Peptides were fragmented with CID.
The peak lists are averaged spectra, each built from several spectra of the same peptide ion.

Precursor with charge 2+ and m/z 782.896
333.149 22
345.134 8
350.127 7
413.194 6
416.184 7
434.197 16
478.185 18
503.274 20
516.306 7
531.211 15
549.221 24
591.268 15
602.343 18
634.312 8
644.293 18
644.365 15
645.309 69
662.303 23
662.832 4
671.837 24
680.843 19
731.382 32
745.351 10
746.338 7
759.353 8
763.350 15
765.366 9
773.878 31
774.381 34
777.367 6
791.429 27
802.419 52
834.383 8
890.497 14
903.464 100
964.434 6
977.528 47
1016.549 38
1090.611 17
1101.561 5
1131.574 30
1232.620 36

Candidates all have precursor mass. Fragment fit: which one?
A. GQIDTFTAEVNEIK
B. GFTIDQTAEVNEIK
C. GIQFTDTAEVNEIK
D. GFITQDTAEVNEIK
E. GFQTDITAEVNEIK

E
Series b and y, matched ions: 8 for A, 9 for B, 8 for C, 9 for D and 15 for E.

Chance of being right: 99%
Fragment annotation: 333.149 = b3, 345.134 = int. QTD, 416.184 = b4-18, 434.197 = b4, 503.274 = y4, 531.211 = b5-18, 549.221 = b5, 602.343 = y5, 634.312 = a6, 644.293 = b6-18, 662.303 = b6, 671.837 = y12-18(2+), 680.843 = y12(2+), 731.382 = y6, 763.350 = b7, 773.878 = prec-18(2+), 774.381 = prec-18(2+) iso1, 802.419 = y7, 834.383 = b8, 903.464 = y8, 1016.549 = y9, 1131.574 = y10, 1232.620 = y11